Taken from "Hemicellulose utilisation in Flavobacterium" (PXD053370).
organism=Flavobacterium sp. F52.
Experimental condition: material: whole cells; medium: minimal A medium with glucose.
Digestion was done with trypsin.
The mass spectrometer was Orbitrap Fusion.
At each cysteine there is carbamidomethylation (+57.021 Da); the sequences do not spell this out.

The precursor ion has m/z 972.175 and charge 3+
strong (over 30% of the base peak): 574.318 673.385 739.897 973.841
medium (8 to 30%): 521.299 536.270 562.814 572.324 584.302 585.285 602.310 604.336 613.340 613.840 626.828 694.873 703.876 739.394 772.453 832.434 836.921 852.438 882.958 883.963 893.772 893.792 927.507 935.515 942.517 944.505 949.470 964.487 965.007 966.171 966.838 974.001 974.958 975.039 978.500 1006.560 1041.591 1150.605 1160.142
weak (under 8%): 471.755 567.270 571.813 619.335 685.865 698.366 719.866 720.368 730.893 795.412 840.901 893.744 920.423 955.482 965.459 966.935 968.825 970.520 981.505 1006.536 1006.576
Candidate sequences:
#1 QTSATILNIVTTYAWTGSAYVVPSATAK (good)
Molecular formula: C132H208N32O42 | Theoretical neutral mass: 2913.5124 Da | Bonds covered: 9 of 27 | Observed mass: 2913.503 Da | Residues the ladder does not order: Q1-I6, L7-I9, T11-T16, G17-S18, P23-K28
Interpreted peaks: [(574.32, "y6"), (584.30, "b6-H2O"), (585.29, "b6-NH3"), (602.31, "b6"), (673.39, "y7"), (698.37, "b7-NH3"), (772.45, "y8"), (935.52, "y9"), (942.52, "b9"), (966.17, "precursor-H2O 3+"), (1006.56, "y10"), (1041.59, "b10"), (1150.61, "y12")]